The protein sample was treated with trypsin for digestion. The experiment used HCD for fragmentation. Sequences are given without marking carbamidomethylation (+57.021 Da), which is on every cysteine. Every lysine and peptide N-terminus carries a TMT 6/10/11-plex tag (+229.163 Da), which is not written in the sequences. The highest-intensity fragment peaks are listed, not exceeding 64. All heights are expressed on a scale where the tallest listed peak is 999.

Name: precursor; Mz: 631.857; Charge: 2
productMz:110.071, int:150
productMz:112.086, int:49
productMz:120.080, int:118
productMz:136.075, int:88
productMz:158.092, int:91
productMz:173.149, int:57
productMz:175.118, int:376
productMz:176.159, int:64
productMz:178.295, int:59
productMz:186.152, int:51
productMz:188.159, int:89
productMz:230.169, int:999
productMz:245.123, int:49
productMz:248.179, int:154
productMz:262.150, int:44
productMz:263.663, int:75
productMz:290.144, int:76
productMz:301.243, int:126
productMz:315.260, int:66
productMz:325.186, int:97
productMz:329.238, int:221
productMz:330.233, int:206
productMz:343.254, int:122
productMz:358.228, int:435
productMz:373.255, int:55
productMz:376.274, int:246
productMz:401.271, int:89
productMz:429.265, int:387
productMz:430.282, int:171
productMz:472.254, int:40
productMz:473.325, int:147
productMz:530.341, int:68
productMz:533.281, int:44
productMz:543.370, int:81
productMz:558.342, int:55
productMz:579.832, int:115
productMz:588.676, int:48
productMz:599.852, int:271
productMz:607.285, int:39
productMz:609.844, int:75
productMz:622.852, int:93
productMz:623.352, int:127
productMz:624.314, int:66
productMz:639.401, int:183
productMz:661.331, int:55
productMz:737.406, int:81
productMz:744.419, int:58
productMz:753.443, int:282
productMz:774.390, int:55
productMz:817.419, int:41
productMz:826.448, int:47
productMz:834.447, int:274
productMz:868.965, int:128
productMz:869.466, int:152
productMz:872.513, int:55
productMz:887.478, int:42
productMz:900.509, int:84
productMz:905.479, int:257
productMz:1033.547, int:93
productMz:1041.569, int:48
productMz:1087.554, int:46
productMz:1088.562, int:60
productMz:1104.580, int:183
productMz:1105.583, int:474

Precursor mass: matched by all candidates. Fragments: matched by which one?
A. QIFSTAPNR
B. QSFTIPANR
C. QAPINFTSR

Select C (QAPINFTSR). Tally of matched b and y ions: 3 for A, 3 for B and 10 for C.

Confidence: high, 99%
What each peak is: 112.09 (imm R-NH3), 120.08 (imm F), 158.09 (y1-NH3), 175.12 (y1), 230.17 (cleaved tag), 245.12 (y2-NH3), 262.15 (y2), 325.19 (int. PIN), 330.23 (a1), 358.23 (b1), 401.27 (a2), 429.27 (b2), 472.25 (int. PINF), 607.29 (y5-NH3), 622.85 (parent-H2O(2+)), 623.35 (parent-NH3(2+)), 624.31 (y5), 639.40 (b4), 753.44 (b5), 817.42 (y7-NH3), 834.45 (y7), 872.51 (a6), 887.48 (y8-H2O), 900.51 (b6), 905.48 (y8)